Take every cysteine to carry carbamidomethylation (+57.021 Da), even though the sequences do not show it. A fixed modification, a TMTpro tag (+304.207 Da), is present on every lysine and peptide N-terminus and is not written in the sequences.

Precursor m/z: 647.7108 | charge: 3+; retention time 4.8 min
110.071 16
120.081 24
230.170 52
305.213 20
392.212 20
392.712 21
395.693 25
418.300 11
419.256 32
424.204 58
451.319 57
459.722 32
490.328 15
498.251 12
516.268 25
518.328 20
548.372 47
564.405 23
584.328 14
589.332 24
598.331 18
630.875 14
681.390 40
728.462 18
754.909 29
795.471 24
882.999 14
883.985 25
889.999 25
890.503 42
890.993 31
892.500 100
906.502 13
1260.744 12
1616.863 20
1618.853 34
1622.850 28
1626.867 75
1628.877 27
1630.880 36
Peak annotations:
451.319 → y1
548.372 → y2
1260.744 → y8
630.875 → y8^2+
419.256 → b1
518.328 → b2
681.390 → b3
892.500 → b5
598.331 → b7^2+
728.462 → y4-H2O
589.332 → b7-H2O^2+
490.328 → a2
120.081 → Imm-F
305.213 → intact tag
Possible sequences: {"NVYPNFRPTPK": 0.99}
Intensity explained: 38%; Cleavages seen: 7 of 10; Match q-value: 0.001; Source protein: NADH dehydrogenase [ubiquinone] 1 beta subcomplex subunit 4 (NDUFB4, O95168); Protein positions: 75-85; Organism: Homo sapiens; Peptide ends: one end was not made by the enzyme

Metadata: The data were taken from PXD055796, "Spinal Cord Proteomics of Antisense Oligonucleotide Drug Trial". Sample: Homo sapiens. Recorded for this sample: run type: fraction series; material: spinal cord tissue; extract: high-pH reversed-phase peptide fraction; fraction: 25. The proteins had been digested by trypsin. These are HCD spectra acquired on Orbitrap Astral.